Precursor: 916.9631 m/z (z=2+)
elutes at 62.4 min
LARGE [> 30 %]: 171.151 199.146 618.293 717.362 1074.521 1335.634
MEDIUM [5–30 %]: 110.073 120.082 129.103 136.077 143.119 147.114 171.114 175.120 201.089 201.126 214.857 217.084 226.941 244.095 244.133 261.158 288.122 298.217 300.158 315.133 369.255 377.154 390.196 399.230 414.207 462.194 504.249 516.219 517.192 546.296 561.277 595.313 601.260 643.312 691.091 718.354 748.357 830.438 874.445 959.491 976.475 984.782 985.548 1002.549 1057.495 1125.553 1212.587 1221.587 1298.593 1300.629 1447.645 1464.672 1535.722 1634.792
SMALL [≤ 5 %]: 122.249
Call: VVVAENFDEIVNNENK
Confidence in the match: confident
Calculated monoisotopic mass: 1831.8952 Da | Protein's organism: Homo sapiens
Peak annotations: y(1) 147.114, y(2) 261.158, y(3) 390.196, y(4) 504.249, y(5) 618.293, y(6) 717.362, y(7) 830.438, y(8) 959.491, y(9) 1074.521, y(10) 1221.587, y(11) 1335.634, y(12) 1464.672, y(13) 1535.722, y(14) 1634.792, b(2) 199.146, b(3) 298.217, b(4) 369.255, b(8) 874.445, y(1)-H2O 129.103, y(2)-NH3 244.133, y(5)-NH3 601.260, y(9)-NH3 1057.495, y(12)-NH3 1447.645, b(6)-NH3 595.313, a(2) 171.151, int(VA-CO) 143.119, int(VA) 171.114, int(AE) 201.089, int(EN) 244.095, int(VAE) 300.158, int(AEN) 315.133, int(VVAE) 399.230, int(VAEN) 414.207, imm(F) 120.082
Likely also present: TDASSASSFLDSDELER, charge 2, m/z 915.42; its peaks: y(1) 175.120, b(2) 217.084, b(3) 288.122, y(4) 546.296, y(6) 748.357, y(8) 976.475

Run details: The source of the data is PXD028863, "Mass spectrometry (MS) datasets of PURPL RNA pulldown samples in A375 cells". The specimen is from Homo sapiens. Digestion of the proteins employed trypsin. Instrument: Orbitrap Fusion, HCD.